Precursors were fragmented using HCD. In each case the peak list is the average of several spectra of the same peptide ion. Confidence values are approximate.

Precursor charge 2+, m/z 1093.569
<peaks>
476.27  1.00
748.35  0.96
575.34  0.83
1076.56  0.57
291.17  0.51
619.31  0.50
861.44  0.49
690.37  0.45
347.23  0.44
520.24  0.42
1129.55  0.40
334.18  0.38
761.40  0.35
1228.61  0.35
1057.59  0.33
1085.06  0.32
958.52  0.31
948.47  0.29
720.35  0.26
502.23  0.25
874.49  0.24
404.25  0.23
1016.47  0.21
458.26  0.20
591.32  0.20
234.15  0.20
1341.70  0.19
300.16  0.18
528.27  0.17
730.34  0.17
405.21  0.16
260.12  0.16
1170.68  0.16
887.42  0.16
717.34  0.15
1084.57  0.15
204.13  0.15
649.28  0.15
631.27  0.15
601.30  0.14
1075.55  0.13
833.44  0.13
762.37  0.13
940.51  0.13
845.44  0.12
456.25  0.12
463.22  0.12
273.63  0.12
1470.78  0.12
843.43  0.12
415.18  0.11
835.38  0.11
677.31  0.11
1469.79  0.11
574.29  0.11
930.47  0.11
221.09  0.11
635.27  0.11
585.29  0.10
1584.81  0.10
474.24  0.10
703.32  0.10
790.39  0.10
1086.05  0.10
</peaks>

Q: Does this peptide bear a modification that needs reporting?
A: Yes, the peptide is modified: oxidation on H14.

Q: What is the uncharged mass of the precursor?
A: Evaluating 2 × (m/z − 1.00728) gives 2185.123 Da.

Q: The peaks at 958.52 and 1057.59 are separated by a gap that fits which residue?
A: Gap 99.07: valine (V), residue mass 99.07.

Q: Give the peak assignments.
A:
204.13 y2+
291.17 y3+
404.25 y4+
887.42 y8+
1016.47 y9+
1129.55 y10+
1228.61 y11+
1341.70 y12+
1469.79 y13+
1584.81 y14+
260.12 b3+
717.34 b7+
845.44 b8+
958.52 b9+
1057.59 b10+
1170.68 b11+
456.25 b5-H2O+
585.29 b6-NH3+
940.51 b9-H2O+
1084.57 prec-H2O++
1085.06 prec-NH3++
1470.78 y13+ M+1

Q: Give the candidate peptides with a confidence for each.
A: TGTLTQDKIVLENH[Oxidation]TDISGK, high

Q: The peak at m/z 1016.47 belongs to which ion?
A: Peak m/z 1016.47 -> y9+: the last 9 residues (ENHTDISGK), charge 1+.